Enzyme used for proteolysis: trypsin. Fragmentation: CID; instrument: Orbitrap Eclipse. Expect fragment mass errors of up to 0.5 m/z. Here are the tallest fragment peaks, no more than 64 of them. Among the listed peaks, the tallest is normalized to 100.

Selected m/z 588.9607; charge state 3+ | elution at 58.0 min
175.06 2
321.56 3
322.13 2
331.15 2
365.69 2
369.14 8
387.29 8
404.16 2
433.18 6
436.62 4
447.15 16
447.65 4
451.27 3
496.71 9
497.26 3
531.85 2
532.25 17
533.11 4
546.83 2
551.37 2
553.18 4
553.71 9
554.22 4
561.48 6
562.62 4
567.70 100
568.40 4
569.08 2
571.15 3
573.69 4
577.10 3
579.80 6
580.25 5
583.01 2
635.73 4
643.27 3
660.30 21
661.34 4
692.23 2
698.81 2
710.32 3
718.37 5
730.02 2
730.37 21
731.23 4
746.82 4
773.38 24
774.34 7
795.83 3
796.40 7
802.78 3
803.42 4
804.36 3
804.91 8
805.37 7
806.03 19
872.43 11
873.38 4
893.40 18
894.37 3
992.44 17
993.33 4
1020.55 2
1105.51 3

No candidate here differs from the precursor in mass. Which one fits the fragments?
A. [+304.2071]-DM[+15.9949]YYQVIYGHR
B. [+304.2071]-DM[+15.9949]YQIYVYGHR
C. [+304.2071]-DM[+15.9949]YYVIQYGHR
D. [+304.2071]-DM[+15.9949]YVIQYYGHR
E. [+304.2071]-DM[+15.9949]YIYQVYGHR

It is C, [+304.2071]-DM[+15.9949]YYVIQYGHR. Tally of matched b and y ions: 9 for A, 6 for B, 15 for C, 6 for D and 6 for E.

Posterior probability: 99%
Interpreted peaks:
y(1): 175.06
y(3): 369.14
y(6)²⁺: 387.29
b(4)²⁺: 447.15
b(5)²⁺: 496.71
y(4): 532.25
y(4) isotope: 533.11
b(6)²⁺: 553.71
y(5)-NH3: 643.27
y(5): 660.30
y(5) isotope: 661.34
b(8)²⁺: 698.81
b(3): 730.37
b(3) isotope: 731.23
y(6): 773.38
y(6) isotope: 774.34
b(10)²⁺: 795.83
y(7): 872.43
y(7) isotope: 873.38
b(4): 893.40
b(4) isotope: 894.37
b(5): 992.44
b(5) isotope: 993.33
b(6): 1105.51